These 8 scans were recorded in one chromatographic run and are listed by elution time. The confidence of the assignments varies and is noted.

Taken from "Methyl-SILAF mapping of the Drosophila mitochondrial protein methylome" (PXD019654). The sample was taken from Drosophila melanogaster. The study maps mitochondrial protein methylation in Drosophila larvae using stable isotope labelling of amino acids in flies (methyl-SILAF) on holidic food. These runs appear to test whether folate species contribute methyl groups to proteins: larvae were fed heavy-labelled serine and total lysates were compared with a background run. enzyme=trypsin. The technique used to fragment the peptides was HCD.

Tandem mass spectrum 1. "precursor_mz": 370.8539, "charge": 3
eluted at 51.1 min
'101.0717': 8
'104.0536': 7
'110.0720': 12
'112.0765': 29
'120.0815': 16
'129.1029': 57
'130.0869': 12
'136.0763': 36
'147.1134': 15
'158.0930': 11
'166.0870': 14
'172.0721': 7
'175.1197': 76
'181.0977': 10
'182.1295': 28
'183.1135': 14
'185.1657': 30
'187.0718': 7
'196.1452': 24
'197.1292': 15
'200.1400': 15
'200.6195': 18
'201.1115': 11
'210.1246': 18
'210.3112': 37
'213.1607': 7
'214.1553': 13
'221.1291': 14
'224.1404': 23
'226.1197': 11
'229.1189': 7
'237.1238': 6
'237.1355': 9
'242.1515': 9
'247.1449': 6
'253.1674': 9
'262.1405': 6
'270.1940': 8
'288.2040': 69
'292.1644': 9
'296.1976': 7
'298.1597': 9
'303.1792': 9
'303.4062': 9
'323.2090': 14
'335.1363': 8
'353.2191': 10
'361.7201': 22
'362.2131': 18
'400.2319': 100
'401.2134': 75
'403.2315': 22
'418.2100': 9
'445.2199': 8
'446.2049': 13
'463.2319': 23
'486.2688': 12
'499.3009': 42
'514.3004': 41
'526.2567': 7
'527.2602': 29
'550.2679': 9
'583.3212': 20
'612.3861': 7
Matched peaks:
y1 175.1197
y2 288.2040
y3 403.2315
y4 550.2679
b4 463.2319
y1-NH3 158.0930
y2-H2O 270.1940
y4-CH4SO 486.2688
y5-CH4SO 583.3212
b2-NH3 226.1197
b4-H2O 445.2199
b4-NH3 446.2049
internal NGY 335.1363
immonium M 104.0536
immonium Y 136.0763
Top candidate: KNGYPM[Oxidation]DIR as its M+1 isotope (99%)
Share of listed intensity explained: 26% | Bonds covered: 5 of 8

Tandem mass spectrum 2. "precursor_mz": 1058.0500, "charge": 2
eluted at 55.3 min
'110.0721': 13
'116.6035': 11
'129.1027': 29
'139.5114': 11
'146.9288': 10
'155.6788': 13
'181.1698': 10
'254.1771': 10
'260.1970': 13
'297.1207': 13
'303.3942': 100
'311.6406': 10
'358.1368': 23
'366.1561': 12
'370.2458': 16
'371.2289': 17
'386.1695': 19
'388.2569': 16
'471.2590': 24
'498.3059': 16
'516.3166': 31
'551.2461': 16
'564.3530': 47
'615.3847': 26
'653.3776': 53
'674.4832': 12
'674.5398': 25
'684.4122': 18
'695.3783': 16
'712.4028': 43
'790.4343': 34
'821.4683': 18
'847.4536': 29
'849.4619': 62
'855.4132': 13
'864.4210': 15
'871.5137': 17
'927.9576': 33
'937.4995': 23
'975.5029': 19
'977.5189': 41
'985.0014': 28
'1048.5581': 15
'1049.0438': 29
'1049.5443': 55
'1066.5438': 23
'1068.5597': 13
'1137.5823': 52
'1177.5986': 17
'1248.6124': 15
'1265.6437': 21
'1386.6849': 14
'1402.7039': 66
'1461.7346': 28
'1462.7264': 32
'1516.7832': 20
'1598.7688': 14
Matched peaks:
y2 260.1970
y3 388.2569
y4 516.3166
y5 653.3776
y6 790.4343
y7 937.4995
y8 1066.5438
y9 1137.5823
y10 1265.6437
y11 1402.7039
b4 471.2590
b6 712.4028
b7 849.4619
b8 977.5189
b9 1048.5581
b10 1177.5986
b12 1461.7346
b15^2 927.9576
y1-H2O 129.1027
y3-H2O 370.2458
y3-NH3 371.2289
y4-H2O 498.3059
y10-NH3 1248.6124
b6-NH3 695.3783
b14-NH3^2 855.4132
b16-H2O^2 975.5029
a7 821.4683
precursor-NH3^2 1049.0438
internal NDQ 358.1368
immonium H 110.0721
precursor-NH3^2 isotope 1049.5443
b12 isotope 1462.7264
Top candidate: LKNDQIHQAEFHHQQIK as its M+1 isotope (98%)
Share of listed intensity explained: 64% | Bonds covered: 11 of 16

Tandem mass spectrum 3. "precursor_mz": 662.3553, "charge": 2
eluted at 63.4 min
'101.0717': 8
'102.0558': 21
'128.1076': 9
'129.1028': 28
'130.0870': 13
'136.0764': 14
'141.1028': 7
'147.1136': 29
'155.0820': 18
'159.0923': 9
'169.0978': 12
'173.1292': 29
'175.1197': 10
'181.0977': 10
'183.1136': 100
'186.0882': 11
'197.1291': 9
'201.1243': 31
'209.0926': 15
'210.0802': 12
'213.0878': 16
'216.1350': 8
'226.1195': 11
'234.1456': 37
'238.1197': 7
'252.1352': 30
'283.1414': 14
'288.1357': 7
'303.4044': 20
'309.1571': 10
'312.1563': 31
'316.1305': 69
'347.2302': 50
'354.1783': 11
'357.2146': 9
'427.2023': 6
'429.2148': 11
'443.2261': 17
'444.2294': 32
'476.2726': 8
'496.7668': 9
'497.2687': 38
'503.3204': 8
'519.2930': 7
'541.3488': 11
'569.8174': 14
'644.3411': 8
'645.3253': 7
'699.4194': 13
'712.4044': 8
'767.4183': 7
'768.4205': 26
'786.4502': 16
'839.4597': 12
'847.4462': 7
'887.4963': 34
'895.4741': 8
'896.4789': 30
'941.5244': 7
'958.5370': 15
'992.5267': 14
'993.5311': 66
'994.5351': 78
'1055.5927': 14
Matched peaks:
y1 175.1197
y5 541.3488
y7 699.4194
y8 786.4502
y9 887.4963
y10 958.5370
y11 1055.5927
y12^2 569.8174
b2 186.0882
y11-H2O^2 519.2930
Top candidate: ANT[Dehydrated]PATSSAGPVLR (40%)

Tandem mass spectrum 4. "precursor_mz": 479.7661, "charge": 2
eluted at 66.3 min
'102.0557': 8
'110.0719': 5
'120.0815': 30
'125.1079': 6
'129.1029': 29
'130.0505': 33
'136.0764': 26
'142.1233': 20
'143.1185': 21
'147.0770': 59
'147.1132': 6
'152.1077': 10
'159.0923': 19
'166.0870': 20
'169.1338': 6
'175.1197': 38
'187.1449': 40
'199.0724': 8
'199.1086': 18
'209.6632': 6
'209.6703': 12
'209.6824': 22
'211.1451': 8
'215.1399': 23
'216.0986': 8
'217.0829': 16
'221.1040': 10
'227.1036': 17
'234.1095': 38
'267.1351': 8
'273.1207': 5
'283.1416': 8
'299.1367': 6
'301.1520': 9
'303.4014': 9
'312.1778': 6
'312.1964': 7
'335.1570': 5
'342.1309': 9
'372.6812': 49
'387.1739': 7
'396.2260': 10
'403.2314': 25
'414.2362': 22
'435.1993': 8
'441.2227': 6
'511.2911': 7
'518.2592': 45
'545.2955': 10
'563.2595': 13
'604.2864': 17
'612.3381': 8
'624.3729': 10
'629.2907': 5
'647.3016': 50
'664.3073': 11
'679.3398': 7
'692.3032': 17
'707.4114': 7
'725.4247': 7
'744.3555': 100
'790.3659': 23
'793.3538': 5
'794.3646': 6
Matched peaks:
y1 147.0770
y2 234.1095
y3 335.1570
y5 545.2955
b3 301.1520
b4 414.2362
b5 511.2911
b6 624.3729
b7 725.4247
y1-NH3 130.0505
y2-H2O 216.0986
y2-NH3 217.0829
b3-H2O 283.1416
b4-H2O 396.2260
b4-NH3^2 199.1086
b7-H2O 707.4114
Top candidate: DGKLPLTSQ (99%)
Share of listed intensity explained: 24% | Bonds covered: 6 of 8 | Specificity: one end was not made by the enzyme

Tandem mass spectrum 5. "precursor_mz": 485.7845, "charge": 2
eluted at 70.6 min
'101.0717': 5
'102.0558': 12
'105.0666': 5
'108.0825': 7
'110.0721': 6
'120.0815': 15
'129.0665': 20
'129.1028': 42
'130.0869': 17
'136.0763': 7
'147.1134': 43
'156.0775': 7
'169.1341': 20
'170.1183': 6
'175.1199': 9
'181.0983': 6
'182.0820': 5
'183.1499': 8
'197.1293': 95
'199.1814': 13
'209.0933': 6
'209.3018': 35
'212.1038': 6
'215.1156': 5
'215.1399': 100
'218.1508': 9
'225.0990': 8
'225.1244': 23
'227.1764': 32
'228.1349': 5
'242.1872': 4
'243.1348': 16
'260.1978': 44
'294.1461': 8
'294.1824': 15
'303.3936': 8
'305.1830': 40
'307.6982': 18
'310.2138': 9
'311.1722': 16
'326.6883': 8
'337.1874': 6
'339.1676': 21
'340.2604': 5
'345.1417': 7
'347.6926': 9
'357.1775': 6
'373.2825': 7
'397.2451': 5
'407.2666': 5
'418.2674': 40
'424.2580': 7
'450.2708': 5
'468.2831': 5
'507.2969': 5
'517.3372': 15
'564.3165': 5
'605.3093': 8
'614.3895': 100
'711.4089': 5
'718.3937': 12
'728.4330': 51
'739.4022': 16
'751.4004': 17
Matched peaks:
y1 147.1134
y2 218.1508
y3 305.1830
y4 418.2674
y5 517.3372
y6 614.3895
y6^2 307.6982
y7 728.4330
b2 243.1348
b3 357.1775
y1-H2O 129.1028
y1-NH3 130.0869
y7-NH3 711.4089
b2-H2O 225.1244
b3-H2O 339.1676
a1 102.0558
a2 215.1399
internal PV-CO 169.1341
internal PV 197.1293
internal NP 212.1038
internal IN 228.1349
internal PVL 310.2138
internal NPV 311.1722
internal PVLS 397.2451
internal INPV 424.2580
internal PVLSA 468.2831
Top candidate: EINPVLSAK (99%)
Share of listed intensity explained: 65% | Bonds covered: 7 of 8 | Specificity: one end was not made by the enzyme

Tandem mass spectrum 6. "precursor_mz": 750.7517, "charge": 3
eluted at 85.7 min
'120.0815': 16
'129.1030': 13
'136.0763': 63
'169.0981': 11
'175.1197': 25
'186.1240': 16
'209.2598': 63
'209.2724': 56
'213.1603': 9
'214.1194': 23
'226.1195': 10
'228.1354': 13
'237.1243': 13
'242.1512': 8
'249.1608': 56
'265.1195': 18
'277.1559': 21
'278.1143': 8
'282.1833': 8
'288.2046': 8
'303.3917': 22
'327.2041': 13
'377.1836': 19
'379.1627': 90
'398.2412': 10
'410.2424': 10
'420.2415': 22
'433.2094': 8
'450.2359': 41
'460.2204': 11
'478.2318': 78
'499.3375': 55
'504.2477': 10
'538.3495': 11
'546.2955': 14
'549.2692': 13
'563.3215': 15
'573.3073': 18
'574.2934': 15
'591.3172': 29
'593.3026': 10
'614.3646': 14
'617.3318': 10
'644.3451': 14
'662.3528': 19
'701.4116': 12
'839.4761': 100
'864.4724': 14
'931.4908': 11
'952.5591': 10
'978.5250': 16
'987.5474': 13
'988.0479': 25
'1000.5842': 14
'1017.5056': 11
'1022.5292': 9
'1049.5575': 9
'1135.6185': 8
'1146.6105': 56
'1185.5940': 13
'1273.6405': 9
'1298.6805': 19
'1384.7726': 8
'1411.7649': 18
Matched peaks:
y1 175.1197
y4 499.3375
y5 614.3646
y7 839.4761
y7^2 420.2415
y8 952.5591
y17^2 987.5474
b2 277.1559
b8 1017.5056
b10 1185.5940
b10^2 593.3026
b11 1298.6805
b12 1411.7649
b9-NH3^2 549.2692
a2 249.1608
internal PAL 282.1833
internal QPAL 410.2424
immonium Y 136.0763
y17^2 isotope 988.0479
Top candidate: YLEETRPQPALLPQDPVKR (90%)
Share of listed intensity explained: 36% | Bonds covered: 8 of 18 | Specificity: one end was not made by the enzyme

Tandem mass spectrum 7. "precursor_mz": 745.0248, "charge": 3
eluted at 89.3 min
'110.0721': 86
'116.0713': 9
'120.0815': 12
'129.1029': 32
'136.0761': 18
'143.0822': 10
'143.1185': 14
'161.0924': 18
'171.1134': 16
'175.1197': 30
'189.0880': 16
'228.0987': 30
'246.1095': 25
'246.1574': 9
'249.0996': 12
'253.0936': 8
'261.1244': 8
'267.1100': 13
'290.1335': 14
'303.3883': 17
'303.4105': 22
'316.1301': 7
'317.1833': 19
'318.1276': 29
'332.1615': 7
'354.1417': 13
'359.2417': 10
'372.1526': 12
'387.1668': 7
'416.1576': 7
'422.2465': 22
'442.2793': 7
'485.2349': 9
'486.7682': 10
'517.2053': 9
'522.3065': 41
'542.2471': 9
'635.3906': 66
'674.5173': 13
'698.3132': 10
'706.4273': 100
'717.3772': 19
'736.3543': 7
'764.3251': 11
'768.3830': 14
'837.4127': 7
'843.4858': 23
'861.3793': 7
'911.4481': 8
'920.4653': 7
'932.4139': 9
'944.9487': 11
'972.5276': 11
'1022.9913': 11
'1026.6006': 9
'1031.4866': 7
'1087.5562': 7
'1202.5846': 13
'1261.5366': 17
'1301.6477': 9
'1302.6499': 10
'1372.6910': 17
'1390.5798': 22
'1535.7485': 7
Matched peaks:
y1 175.1197
y2 246.1574
y3 359.2417
y4 522.3065
y5 635.3906
y6 706.4273
y7 843.4858
y7^2 422.2465
y8 972.5276
y8^2 486.7682
y9 1087.5562
y10 1202.5846
y11 1301.6477
y12 1372.6910
y13 1535.7485
y13^2 768.3830
y16^2 944.9487
y18^2 1022.9913
b2 189.0880
b3 246.1095
b7 698.3132
b8 861.3793
b9 932.4139
b10 1031.4866
b12 1261.5366
b13 1390.5798
b14^2 764.3251
b3-H2O 228.0987
a2 161.0924
internal AV-CO 143.1185
internal AV 171.1134
internal EH-H2O 249.0996
internal DH 253.0936
internal EH 267.1100
internal TDH 354.1417
internal DHY 416.1576
internal TDHY 517.2053
immonium H 110.0721
immonium Y 136.0761
y11 isotope 1302.6499
Top candidate: TSGVTDHYAVDDEHALYLAR (75%)

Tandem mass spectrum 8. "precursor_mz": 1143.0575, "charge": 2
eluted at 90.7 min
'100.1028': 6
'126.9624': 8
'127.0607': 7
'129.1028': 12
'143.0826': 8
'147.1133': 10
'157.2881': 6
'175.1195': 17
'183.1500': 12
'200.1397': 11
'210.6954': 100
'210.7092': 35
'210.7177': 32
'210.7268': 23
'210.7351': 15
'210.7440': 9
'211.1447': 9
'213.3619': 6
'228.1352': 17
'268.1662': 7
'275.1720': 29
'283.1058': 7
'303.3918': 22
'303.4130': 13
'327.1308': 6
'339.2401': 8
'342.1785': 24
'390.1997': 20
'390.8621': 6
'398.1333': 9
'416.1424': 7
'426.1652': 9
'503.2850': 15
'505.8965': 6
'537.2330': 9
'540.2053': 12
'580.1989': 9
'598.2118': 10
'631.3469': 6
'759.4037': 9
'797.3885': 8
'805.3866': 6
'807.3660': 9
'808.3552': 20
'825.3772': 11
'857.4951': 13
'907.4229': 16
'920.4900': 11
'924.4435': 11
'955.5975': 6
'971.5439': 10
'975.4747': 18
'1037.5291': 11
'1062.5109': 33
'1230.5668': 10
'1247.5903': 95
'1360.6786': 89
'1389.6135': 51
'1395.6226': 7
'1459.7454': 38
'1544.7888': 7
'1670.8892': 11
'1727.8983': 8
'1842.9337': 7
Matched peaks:
y1 147.1133
y3 275.1720
y4 390.1997
y5 503.2850
y6 631.3469
y7 759.4037
y9 975.4747
y10 1062.5109
y12 1247.5903
y13 1360.6786
y14 1459.7454
b2 143.0826
b9 825.3772
b10 924.4435
b11 1037.5291
y1-H2O 129.1028
y2-H2O 200.1397
y12-NH3 1230.5668
b5-NH3 426.1652
b6-H2O 540.2053
b7-NH3 598.2118
b9-H2O 807.3660
b9-NH3 808.3552
b10-NH3 907.4229
internal PI-CO 183.1500
internal PI 211.1447
internal GPI 268.1662
internal EGND 416.1424
Top candidate: AAEGNDGPIVLGQSSEQQLDGAK as its M+1 isotope (90%)
Share of listed intensity explained: 50% | Bonds covered: 12 of 22